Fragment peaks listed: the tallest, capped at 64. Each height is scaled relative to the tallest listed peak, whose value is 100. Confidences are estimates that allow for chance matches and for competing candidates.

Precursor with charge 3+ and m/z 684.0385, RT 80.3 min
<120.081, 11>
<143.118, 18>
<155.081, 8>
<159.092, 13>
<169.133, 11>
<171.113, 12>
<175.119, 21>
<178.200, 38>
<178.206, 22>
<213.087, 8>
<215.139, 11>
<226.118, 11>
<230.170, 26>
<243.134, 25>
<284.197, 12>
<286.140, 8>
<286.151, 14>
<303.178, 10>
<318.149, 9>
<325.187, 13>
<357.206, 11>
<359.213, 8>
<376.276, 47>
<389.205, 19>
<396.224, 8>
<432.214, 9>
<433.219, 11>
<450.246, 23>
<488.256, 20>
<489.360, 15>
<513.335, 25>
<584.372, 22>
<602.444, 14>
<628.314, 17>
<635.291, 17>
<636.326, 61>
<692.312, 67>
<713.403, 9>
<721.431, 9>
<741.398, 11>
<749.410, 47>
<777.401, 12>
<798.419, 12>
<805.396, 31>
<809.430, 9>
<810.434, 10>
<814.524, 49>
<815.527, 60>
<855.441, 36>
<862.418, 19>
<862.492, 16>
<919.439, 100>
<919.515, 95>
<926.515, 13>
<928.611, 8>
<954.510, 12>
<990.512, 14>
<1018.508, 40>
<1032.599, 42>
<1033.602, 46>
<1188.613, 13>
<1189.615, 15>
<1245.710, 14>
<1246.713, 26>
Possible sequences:
  (+229.16)-EEM(+15.99)GIGGVLGLLWFQR (0.99)
Modified residues: a TMT 6/10/11-plex tag on the N-terminus and oxidation on M3 | Formula: C91[13C]4H149N22[15N]O25S | Bond coverage: 15 of 15 | Protein: ATP-citrate synthase (Acly, Q91V92) | Protein positions: 855-870 | Species: Mus musculus | Observed mass: 2049.094 Da | Order taken from the database: none
Peak labels: imm. F at 120.08; int(GI-CO) at 143.12; imm. W at 159.09; int(GI) at 171.11; y1 at 175.12; intact tag at 230.17; int(LGL) at 284.20; y2-NH3 at 286.15; y2 at 303.18; int(M(+15.99)GI) at 318.15; b1 at 359.21; y3-NH3 at 433.22; y3 at 450.25; b2 at 488.26; b4-CH4SO at 628.31; b3 at 635.29; y4 at 636.33; b4 at 692.31; b5-CH4SO at 741.40; y5 at 749.41; a5 at 777.40; b6-CH4SO at 798.42; b5 at 805.40; b7-CH4SO at 855.44; b6 at 862.42; y6 at 862.49; b7 at 919.44; y7 at 919.52; b8-CH4SO at 954.51; a8 at 990.51; b8 at 1018.51; y8 at 1032.60; y8 13C at 1033.60; b10 at 1188.61; b10 13C at 1189.62; y11 at 1245.71

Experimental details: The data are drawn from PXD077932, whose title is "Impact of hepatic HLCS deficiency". The specimen is from Mus musculus. The sample: run type: fraction series; material: liver; genotype: Hlcs floxed; time: 24 h fasted; tmt mix: eGFP-injected control and iCre-injected Hlcs liver knockout; fraction: 11. Peptides were generated by digestion with trypsin. Spectra from Orbitrap Fusion Lumos, fragmentation method HCD.